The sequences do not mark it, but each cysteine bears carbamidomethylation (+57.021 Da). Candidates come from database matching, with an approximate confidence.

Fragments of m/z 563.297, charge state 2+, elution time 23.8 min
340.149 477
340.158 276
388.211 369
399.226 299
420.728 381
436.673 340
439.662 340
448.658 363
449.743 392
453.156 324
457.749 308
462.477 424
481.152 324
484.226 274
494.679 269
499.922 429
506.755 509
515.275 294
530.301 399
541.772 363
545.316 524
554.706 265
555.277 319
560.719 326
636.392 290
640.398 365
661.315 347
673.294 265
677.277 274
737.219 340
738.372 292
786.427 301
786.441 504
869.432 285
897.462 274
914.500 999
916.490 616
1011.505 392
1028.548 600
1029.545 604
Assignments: y4 at 388.211 | y7 +ELR at 786.441 | y8 +Q at 914.500 | y8++ at 457.749 | y9 +N at 1028.548 | b3 +PNQ at 340.158 | b6 +ELR at 738.372 | y8-NH3 at 897.462 | y9-NH3 at 1011.505 | y9 isotope at 1029.545
First choice: PNQELRPGSK
Reliability: moderate, 70%
Also possible: none
Measured neutral mass: 1124.579 Da

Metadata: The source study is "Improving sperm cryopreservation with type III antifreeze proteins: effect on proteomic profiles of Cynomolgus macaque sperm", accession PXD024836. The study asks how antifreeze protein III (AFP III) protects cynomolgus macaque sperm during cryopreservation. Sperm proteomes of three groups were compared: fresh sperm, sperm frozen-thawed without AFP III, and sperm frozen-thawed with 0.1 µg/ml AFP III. Recorded for this sample: organism: Macaca fascicularis; material: sperm. enzyme=trypsin. MS instrument: timsTOF Pro.